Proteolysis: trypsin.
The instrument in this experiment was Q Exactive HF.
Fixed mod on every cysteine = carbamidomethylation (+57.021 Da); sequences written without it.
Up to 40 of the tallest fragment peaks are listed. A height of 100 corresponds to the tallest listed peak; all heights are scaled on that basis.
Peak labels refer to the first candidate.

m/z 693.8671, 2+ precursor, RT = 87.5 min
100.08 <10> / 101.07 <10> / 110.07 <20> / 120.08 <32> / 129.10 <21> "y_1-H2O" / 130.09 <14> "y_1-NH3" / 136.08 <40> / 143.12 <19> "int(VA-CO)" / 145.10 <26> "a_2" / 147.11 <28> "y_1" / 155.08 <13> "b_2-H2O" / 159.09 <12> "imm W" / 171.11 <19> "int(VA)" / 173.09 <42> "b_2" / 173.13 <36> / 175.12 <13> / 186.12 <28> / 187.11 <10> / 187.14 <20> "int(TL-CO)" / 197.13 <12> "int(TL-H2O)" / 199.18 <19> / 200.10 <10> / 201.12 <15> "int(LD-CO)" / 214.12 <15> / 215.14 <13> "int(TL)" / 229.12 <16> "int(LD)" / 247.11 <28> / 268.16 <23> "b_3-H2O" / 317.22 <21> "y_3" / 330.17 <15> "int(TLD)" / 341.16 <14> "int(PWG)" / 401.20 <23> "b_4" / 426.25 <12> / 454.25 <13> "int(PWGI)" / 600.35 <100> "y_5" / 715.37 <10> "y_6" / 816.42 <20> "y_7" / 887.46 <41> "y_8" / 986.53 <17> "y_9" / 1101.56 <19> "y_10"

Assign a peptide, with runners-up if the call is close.
1. ATLDVATDPWGIK 99%

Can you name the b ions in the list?
b2 and b4.

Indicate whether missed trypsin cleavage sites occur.
No missed sites.

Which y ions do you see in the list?
y1, y3, y5, y6, y7, y8, y9 and y10.

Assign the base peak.
The peak at m/z 600.35 is assigned to y_5, which represents the last 5 residues (PWGIK), charge 1+.